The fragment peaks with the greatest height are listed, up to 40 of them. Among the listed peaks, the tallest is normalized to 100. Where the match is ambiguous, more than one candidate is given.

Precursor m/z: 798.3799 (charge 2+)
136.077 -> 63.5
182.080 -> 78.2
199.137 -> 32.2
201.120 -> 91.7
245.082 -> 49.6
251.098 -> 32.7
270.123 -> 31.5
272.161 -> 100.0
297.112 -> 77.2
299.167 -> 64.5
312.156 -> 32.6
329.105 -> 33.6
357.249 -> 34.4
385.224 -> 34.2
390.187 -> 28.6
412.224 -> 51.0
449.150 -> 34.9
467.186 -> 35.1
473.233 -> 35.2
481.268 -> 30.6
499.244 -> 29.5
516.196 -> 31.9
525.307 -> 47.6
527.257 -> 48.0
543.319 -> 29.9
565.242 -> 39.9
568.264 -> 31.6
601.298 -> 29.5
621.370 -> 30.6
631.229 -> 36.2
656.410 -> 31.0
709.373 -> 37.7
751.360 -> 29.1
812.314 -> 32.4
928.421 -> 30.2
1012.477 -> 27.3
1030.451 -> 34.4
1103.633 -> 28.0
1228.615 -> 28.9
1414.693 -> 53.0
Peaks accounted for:
182.080 y1
297.112 y2
812.314 y7
201.120 b2
272.161 b3
543.319 b6
656.410 b7
1228.615 b12
1414.693 b14
525.307 b6-18
136.077 Y immonium
Candidates:
  SLAITGLQAEDEADY [99%]
PTMs: none
Formula: C68H106N16O28
Precursor mass error: +5.6 ppm
Explained intensity: 38%
Cleavages seen: 8 of 14
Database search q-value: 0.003
From protein: Immunoglobulin lambda variable 1-40 (IGLV1-40, P01703)
Residues: 93-107
Species: Homo sapiens
Neutral mass: 1594.745 Da
Stretches of unproven order: S1-L2, I4-G6, A9-E12

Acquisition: This one is from Homo sapiens. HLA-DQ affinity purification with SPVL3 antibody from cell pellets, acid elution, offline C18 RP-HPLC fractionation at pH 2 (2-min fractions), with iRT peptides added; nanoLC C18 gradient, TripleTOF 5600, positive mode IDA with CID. The sample: run type: fraction series; strain: IHW09023; material: HLA-homozygous B lymphoblastoid cells; medium: RPMI with 15% fetal bovine serum and sodium pyruvate; extract: HLA-DQ-bound peptides (SPVL3 antibody affinity eluate); fraction: RP-HPLC fraction 22. Enzyme field: none; sample not digested. Spectra from TripleTOF 5600.